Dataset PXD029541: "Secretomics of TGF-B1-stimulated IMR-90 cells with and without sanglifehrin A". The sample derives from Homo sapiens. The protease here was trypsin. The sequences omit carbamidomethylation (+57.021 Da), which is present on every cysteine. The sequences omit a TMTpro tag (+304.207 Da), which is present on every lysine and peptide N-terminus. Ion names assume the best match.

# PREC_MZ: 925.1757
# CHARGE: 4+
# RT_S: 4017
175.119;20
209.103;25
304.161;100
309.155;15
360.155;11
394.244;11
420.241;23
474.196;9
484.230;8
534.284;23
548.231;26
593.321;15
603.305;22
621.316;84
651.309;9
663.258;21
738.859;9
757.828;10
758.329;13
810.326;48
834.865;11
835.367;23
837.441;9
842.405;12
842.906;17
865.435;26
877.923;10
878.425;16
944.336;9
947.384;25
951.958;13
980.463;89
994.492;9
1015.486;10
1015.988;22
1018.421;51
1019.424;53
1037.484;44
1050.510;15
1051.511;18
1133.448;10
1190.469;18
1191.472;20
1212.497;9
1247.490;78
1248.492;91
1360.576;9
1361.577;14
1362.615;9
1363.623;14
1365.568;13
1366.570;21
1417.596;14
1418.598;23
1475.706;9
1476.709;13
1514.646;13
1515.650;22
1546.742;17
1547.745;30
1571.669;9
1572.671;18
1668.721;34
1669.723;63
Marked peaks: 175.119 y1; 209.103 int AH; 304.161 y2; 309.155 int PGPG; 360.155 int PFD; 420.241 b1; 474.196 y7^2; 484.230 int HAFQ; 534.284 b2; 548.231 y4; 593.321 a3; 603.305 b3-H2O; 621.316 b3; 663.258 y5; 757.828 y14^2; 758.329 y14^2+i; 810.326 y6; 834.865 y16^2; 837.441 a5; 842.405 b14^2; 842.906 b14^2+i; 865.435 b5; 877.923 b15^2; 878.425 b15^2+i; 947.384 y7; 980.463 b6; 1015.486 b17^2; 1015.988 b17^2+i; 1018.421 y8; 1019.424 y8+i; 1037.484 b7; 1133.448 y9; 1190.469 y10; 1191.472 y10+i; 1247.490 y11; 1248.492 y11+i; 1360.576 y12; 1361.577 y12+i; 1362.615 b11; 1363.623 b11+i; 1417.596 y13; 1418.598 y13+i; 1475.706 b12; 1476.709 b12+i; 1514.646 y14; 1515.650 y14+i; 1546.742 b13; 1547.745 b13+i; 1571.669 y15; 1668.721 y16; 1669.723 y16+i
Sequence: DNSPFDGPGGNLAHAFQPGPGIGGDAHFDEDER
Certainty: very high
Next best: none in contention
Molecular formula: C154[13C]7H230N44[15N]2O55
Error: -1.4 ppm
Intensity explained: 89%
Protein match: Interstitial collagenase (MMP1, P03956)
Location: 170-202
Observed mass: 3696.674 Da